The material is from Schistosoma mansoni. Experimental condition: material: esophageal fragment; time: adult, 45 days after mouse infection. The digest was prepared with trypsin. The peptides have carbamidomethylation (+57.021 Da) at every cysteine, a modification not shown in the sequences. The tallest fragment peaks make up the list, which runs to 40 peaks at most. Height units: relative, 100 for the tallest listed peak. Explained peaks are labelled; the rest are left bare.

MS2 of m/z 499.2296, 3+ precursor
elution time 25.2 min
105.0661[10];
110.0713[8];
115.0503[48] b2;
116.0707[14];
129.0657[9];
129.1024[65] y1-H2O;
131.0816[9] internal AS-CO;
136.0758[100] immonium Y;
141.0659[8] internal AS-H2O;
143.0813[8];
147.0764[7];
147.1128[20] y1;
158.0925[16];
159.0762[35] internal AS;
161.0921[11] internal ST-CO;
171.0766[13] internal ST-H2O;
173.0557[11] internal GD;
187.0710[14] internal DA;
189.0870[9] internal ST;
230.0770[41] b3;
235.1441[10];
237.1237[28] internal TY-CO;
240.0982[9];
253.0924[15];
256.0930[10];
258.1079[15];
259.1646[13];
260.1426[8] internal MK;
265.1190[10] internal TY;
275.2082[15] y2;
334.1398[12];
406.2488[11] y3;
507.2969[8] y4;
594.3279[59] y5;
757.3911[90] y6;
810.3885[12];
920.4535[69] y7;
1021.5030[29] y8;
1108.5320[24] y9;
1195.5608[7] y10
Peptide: GGDASSTYYSTMKK
Est. probability: 99%
Close rivals: n/a
Calculated monoisotopic mass: 1494.6661 Da
Mass error: +0.6 ppm
Explained intensity: 82%
Backbone bonds with an ion: 12 of 13
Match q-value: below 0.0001
Stretches of unproven order: none